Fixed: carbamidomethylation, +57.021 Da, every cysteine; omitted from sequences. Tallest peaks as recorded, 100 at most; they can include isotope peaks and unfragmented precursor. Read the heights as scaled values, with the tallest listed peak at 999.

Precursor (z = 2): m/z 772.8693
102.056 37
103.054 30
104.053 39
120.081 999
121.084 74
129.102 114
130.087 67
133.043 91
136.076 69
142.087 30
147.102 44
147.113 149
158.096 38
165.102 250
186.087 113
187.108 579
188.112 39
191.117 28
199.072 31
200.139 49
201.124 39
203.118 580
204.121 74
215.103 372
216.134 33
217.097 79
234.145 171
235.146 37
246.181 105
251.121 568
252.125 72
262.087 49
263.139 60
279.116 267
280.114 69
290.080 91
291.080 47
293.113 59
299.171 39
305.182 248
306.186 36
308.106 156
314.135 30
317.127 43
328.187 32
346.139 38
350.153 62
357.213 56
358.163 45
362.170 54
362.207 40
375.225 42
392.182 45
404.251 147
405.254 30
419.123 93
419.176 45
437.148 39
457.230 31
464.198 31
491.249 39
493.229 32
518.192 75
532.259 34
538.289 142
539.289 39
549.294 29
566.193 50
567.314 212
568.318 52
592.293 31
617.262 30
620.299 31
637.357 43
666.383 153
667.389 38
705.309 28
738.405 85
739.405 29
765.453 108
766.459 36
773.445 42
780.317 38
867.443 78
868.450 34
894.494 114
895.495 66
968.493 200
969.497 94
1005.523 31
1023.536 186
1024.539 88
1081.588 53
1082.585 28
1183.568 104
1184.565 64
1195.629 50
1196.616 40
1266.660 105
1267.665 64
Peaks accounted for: 102.06 imm(E) | 120.08 imm(F) | 121.08 imm(F) isotope | 129.10 y1-H2O | 130.09 y1-NH3 | 133.04 imm(C(cam)) | 136.08 imm(Y) | 147.11 y1 | 187.11 a2 | 188.11 a2 isotope | 215.10 b2 | 216.13 y2-H2O | 234.15 y2 | 235.15 internal-VY-CO | 262.09 internal-CE-CO | 263.14 internal-VY | 280.11 internal-FC-CO | 290.08 internal-CE | 305.18 y3 | 306.19 y3 isotope | 308.11 internal-FC | 328.19 internal-EVV | 358.16 internal-EEV | 362.17 b3 | 362.21 internal-VVY | 404.25 y4 | 405.25 y4 isotope | 419.12 internal-CEE | 437.15 internal-FCE | 457.23 internal-EEVV | 491.25 internal-EVVY | 518.19 internal-CEEV | 566.19 internal-FCEE | 567.31 y5 | 568.32 y5 isotope | 592.29 y10^2 | 666.38 y6 | 667.39 y6 isotope | 765.45 y7 | 766.46 y7 isotope | 894.49 y8 | 895.50 y8 isotope | 1005.52 y9-H2O | 1023.54 y9 | 1024.54 y9 isotope | 1183.57 y10 | 1184.57 y10 isotope
Call: DVFCEEVVYVASK, near certain
Molecular formula: C69H105N15O23S
Precursor error: +0.8 ppm
Bonds covered: 11 of 12
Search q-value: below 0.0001
Stretches of unproven order: D1-V2

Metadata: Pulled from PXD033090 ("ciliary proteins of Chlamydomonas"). Source species: Chlamydomonas reinhardtii. The sample: strain: 21gr (CC-1690, mt+); genotype: wild type; material: cilia. Digestion protease: trypsin. Acquired on Q Exactive HF with HCD.